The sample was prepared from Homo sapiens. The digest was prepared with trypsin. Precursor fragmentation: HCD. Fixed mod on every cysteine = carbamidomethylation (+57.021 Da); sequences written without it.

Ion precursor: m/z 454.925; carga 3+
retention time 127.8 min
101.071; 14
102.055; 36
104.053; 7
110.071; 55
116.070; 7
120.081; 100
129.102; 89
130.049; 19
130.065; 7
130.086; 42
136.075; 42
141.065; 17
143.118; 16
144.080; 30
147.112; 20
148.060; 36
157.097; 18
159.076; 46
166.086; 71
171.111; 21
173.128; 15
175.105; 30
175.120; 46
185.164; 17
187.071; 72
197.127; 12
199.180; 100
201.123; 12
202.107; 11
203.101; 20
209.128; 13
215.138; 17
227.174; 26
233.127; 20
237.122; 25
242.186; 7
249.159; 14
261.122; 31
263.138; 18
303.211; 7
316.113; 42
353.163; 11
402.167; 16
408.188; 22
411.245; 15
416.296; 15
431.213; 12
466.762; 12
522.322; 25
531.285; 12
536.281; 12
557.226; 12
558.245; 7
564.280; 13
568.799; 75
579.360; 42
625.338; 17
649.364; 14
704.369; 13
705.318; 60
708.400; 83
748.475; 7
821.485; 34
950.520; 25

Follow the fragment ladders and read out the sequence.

The precursor at m/z 454.925 with charge 3+ has a neutral mass of 1361.753 Da.

Here is the y series, read from the C-terminus and starting from water plus a proton (19.018):
y1 175.120: +156.102 = R
y2 303.211: +128.091 = K
y3 416.296: +113.085 = L/I
y4 579.360: +163.064 = Y
y5 708.400: +129.040 = E
y6 821.485: +113.085 = L/I
y7 950.520: +129.035 = E
From the end of the y ladder to the whole peptide (MH+): 412.24 = a gap that this step does not resolve

Putting the steps together: [412.24]ELEYLKR. This is not a full sequence. L stands for leucine or isoleucine, which have the same mass.

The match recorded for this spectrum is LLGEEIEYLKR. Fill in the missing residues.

LLGE weighs 412.232, for the gap of 412.24.
Peptide mass: 1361.755 Da (calculated).

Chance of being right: 99%
Fragment annotation: 102.055 immonium E; 136.075 immonium Y; 175.120 y1; 199.180 a2; 227.174 b2; 303.211 y2; 316.113 int. GEE; 411.245 y6^2; 416.296 y3; 466.762 y7-H2O^2; 531.285 y8-H2O^2; 568.799 y9^2; 579.360 y4; 625.338 y10^2; 708.400 y5; 821.485 y6; 950.520 y7